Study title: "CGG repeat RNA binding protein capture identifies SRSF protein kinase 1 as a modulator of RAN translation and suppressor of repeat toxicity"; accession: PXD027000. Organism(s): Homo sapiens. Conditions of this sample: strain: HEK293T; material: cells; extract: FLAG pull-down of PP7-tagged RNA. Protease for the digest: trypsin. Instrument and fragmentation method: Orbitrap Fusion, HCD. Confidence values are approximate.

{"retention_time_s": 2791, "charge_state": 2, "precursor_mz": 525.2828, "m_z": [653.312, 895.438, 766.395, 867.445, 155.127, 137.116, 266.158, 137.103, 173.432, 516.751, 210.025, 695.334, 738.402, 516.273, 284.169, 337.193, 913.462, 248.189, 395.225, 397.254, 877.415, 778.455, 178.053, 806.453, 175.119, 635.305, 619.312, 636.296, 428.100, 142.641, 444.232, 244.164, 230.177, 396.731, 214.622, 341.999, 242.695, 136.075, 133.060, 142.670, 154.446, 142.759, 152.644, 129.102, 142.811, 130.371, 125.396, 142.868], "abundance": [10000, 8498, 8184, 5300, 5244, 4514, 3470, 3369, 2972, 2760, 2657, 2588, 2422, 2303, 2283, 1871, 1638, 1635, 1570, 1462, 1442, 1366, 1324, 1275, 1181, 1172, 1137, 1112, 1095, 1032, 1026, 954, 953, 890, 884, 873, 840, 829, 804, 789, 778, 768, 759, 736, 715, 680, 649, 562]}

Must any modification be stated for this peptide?
Yes. Modification list: a heavy SILAC label on R1 and a heavy SILAC label on K8.

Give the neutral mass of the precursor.
It comes to 1048.551 Da, via (m/z − 1.00728) × 2.

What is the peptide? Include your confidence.
R[Label:13C(6)15N(4)]VEEELEK[Label:13C(6)15N(2)]
Match probability: 98%
Next best: none in contention

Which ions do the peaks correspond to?
b5 = 653.312, b7 = 895.438, b6 = 766.395, a7 = 867.445, y1 = 155.127, y1-H2O = 137.116, y2-H2O = 266.158, a6 = 738.402, p-H2O++ = 516.273, y2 = 284.169, b3 = 395.225, y3 = 397.254, b5-H2O = 635.305

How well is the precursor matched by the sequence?
Compared with the calculated m/z (525.2833), the error amounts to -0.9 ppm.

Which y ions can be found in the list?
y1, y2 and y3.

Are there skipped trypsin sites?
It has none.

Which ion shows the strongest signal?
m/z 653.312 is identified as b5, representing the first 5 residues (RVEEE), charge 1+.